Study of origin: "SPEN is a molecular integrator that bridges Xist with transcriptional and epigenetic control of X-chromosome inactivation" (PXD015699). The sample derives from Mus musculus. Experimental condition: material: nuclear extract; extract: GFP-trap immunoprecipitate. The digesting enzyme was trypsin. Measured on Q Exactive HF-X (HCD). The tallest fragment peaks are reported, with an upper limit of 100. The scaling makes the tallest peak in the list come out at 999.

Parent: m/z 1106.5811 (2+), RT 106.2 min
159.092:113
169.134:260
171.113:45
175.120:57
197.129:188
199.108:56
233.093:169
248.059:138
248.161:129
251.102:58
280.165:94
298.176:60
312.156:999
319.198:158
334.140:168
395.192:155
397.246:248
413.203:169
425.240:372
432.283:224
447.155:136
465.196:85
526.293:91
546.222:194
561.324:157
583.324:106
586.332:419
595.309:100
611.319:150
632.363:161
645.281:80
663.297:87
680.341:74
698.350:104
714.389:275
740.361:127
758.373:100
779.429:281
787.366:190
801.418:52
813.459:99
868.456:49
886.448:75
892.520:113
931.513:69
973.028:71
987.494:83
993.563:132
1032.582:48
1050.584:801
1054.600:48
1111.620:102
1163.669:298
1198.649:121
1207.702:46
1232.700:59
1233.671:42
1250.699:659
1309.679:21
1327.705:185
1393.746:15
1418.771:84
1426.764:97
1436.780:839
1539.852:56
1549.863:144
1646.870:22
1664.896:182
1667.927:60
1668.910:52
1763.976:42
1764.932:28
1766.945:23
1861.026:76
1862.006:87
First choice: YSTPVDIWSIGTIFAELATK (0.99)
PTMs: none
Formula: C104H158N22O31
Explained intensity: 67%
Measured neutral mass: 2211.148 Da
Order taken from the database: Y1-S2, P4-V5, T19-K20
Fragment matches:
- int(PVD), 312.156
- y13, 1436.780
- y10, 1050.584
- y12, 1250.699
- int(PVDI), 425.240
- y11, 1163.669
- y7, 779.429
- int(PV-CO), 169.134
- y4, 432.283
- int(PV), 197.129
- y15, 1664.896
- int(TPVD), 413.203
- b2-H2O, 233.093
- b3-H2O, 334.140
- y6, 632.363
- y3, 319.198
- y5, 561.324
- int(PVDIW), 611.319
- y14, 1549.863
- y9, 993.563
- y2, 248.161
- y8, 892.520
- Imm-W, 159.092
- int(PVDIWS), 698.350
- b7-H2O, 758.373
- int(TPV-H2O), 280.165
- b6, 663.297
- y13-H2O, 1418.771
- y17, 1861.026
- y18-NH3^2+, 973.028
- int(TPV), 298.176
- y12-H2O, 1232.700
- b2, 251.102
- int(TP), 199.108
- y10-H2O, 1032.582
- int(IG), 171.113
- y12-NH3, 1233.671
- y15-H2O, 1646.870